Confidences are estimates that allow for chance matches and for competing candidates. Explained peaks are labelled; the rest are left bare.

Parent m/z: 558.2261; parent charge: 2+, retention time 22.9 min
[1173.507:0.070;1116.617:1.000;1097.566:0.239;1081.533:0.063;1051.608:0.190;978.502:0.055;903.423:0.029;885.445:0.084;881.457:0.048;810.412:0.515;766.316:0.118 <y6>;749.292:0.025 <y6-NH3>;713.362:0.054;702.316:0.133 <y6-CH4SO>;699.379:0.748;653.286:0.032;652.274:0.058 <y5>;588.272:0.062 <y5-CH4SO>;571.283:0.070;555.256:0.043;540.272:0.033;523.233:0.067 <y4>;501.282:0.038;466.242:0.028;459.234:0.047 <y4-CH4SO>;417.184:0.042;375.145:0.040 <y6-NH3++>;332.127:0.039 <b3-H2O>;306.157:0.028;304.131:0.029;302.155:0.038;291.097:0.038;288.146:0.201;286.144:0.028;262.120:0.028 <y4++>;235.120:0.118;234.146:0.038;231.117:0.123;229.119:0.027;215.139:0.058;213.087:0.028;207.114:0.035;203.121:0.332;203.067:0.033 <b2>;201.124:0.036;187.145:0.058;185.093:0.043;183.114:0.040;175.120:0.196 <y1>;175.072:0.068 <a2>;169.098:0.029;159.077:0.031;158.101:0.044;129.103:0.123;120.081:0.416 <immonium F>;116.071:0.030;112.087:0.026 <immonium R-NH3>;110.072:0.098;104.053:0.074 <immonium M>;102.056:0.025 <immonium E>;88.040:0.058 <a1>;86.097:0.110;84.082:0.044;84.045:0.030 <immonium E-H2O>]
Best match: DSFNEM(ox)NSR (0.99)
Modified residues: oxidation on M6
Calculated monoisotopic mass: 1114.4349 Da
Precursor mass error: +2.4 ppm
Intensity explained: 23%
Cleavages seen: 5 of 8
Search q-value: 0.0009
Protein match: Armadillo repeat-containing protein 1 (ARMC1, Q9NVT9)
Neutral mass: 1114.438 Da

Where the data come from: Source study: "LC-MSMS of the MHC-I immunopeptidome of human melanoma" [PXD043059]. Taxon: Homo sapiens. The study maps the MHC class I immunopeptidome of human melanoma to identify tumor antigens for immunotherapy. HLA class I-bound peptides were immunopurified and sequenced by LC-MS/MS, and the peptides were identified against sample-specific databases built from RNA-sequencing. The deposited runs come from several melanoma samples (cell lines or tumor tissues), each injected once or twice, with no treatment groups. Conditions of this sample: extract: MHC class I immunoprecipitated peptides. Protease treatment was omitted before the peptides were measured. Recorded on orbitrap.